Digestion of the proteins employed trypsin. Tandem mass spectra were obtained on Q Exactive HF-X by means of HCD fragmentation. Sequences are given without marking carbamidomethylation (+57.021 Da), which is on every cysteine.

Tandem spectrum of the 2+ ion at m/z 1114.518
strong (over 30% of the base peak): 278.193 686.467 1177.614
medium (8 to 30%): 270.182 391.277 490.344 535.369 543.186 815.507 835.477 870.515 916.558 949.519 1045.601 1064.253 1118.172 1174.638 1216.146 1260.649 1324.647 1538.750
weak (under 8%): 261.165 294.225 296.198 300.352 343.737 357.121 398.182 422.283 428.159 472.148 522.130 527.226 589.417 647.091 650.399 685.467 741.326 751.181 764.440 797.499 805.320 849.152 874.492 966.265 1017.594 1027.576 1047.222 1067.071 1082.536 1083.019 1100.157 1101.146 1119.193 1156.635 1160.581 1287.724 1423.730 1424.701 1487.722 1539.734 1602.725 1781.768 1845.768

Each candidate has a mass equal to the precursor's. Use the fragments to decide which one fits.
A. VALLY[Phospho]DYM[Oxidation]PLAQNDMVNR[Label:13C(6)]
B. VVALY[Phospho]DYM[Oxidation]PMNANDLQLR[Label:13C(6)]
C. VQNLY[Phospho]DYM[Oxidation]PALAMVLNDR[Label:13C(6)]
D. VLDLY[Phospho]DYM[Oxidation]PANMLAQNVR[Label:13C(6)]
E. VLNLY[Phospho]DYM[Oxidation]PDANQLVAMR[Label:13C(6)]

B; VVALY[Phospho]DYM[Oxidation]PMNANDLQLR[Label:13C(6)]. A count of matched b and y ions gives 0 for A, 14 for B, 0 for C, 0 for D and 0 for E.

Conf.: 99%
Assigned peaks: 1177.614 = y10, 270.182 = b3, 949.519 = y8, 1324.647 = y11, 1260.649 = y11-CH4SO, 535.369 = y4, 543.186 = int. ALY[Phospho]D, 835.477 = y7, 1538.750 = y13-CH4SO, 428.159 = int. ALY[Phospho], 1487.722 = y12, 1160.581 = y10-NH3, 764.440 = y6, 472.148 = int. LY[Phospho]D, 1602.725 = y13, 422.283 = y3, 1781.768 = y14-CH4SO, 294.225 = y2, 741.326 = b6, 527.226 = int. VALY[Phospho], 650.399 = y5, 1845.768 = y14, 522.130 = int. Y[Phospho]DY